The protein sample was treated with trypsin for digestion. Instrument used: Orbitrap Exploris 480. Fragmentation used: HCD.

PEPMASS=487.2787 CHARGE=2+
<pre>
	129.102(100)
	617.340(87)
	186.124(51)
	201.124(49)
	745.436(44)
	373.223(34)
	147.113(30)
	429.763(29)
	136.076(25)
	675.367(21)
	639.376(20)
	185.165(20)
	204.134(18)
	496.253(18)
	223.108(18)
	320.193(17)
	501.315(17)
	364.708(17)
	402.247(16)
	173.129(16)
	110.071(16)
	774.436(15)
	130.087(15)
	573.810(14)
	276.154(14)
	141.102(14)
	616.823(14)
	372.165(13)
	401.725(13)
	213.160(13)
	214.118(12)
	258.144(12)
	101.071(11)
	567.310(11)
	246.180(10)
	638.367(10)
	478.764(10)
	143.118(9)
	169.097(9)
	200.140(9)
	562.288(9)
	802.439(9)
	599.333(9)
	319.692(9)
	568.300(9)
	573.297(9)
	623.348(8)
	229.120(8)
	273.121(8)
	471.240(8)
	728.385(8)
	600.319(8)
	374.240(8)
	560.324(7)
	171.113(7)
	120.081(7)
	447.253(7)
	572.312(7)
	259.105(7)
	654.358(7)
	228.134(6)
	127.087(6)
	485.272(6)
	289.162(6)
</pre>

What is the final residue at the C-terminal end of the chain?
Lysine, written K.

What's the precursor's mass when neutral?
Subtract 1.00728 from the m/z and multiply the result by 2: 972.543 Da.

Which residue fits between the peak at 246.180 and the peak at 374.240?
The observed gap, 128.060, agrees with the residue mass of glutamine (Q), 128.059.

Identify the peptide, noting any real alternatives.
DLKGWQVK (near certain, 99%)

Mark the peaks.
101.07,Imm-Q
129.10,y1-H2O
130.09,y1-NH3
147.11,y1
201.12,a2
229.12,b2
246.18,y2
364.71,y6-NH3++
372.17,internal GWQ
373.22,y6++
374.24,y3
429.76,y7++
478.76,prec-NH3++
560.32,y4
600.32,b5
617.34,y5
745.44,y6

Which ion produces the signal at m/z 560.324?
m/z 560.324: y4, the last 4 residues (WQVK), charge 1+.

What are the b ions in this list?
b2 and b5.

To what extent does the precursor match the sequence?
m/z (calc) = 487.2769; error = +3.7 ppm.